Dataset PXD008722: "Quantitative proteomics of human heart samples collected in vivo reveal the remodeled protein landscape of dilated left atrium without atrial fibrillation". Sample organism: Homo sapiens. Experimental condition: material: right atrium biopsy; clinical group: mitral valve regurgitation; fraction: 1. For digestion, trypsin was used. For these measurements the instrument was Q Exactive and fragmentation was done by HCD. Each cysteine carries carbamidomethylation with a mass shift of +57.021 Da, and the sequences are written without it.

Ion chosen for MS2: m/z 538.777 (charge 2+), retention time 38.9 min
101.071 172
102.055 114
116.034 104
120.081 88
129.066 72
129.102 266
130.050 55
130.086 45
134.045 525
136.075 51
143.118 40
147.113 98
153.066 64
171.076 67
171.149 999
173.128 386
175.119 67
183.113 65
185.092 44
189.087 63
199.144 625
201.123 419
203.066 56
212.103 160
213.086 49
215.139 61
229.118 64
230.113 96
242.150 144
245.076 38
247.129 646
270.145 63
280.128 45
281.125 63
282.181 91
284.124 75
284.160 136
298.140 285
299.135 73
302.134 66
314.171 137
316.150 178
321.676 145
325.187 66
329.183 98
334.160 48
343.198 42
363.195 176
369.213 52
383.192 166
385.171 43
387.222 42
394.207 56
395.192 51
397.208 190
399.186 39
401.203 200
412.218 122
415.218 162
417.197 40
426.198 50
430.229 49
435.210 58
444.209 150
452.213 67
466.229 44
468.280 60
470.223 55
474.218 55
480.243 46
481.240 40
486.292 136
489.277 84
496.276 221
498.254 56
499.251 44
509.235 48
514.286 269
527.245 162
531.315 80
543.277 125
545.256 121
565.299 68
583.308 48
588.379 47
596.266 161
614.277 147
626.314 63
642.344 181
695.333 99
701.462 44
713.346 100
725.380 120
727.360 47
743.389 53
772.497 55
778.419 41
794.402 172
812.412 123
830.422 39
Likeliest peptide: VVDSLQTSLD [0.99]
Mods: none | Calculated monoisotopic mass: 1075.5397 Da | Intensity explained: 48% | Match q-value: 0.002 | Specificity: one end was not made by the enzyme
Fragment assignments:
| m/z | ion |
|---|---|
| 134.045 | y1 |
| 247.129 | y2 |
| 334.160 | y3 |
| 435.210 | y4 |
| 199.144 | b2 |
| 314.171 | b3 |
| 401.203 | b4 |
| 514.286 | b5 |
| 642.344 | b6 |
| 743.389 | b7 |
| 830.422 | b8 |
| 116.034 | y1-H2O |
| 229.118 | y2-H2O |
| 316.150 | y3-H2O |
| 417.197 | y4-H2O |
| 545.256 | y5-H2O |
| 383.192 | b4-H2O |
| 496.276 | b5-H2O |
| 725.380 | b7-H2O |
| 812.412 | b8-H2O |
| 171.149 | a2 |
| 486.292 | a5 |
| 284.124 | internal VDS-H2O |
| 302.134 | internal VDS |
| 325.187 | internal LQT-H2O |
| 329.183 | internal SLQ |
| 343.198 | internal LQT |
| 415.218 | internal VDSL |
| 430.229 | internal SLQT |
| 444.209 | internal DSLQ |
| 101.071 | imm Q |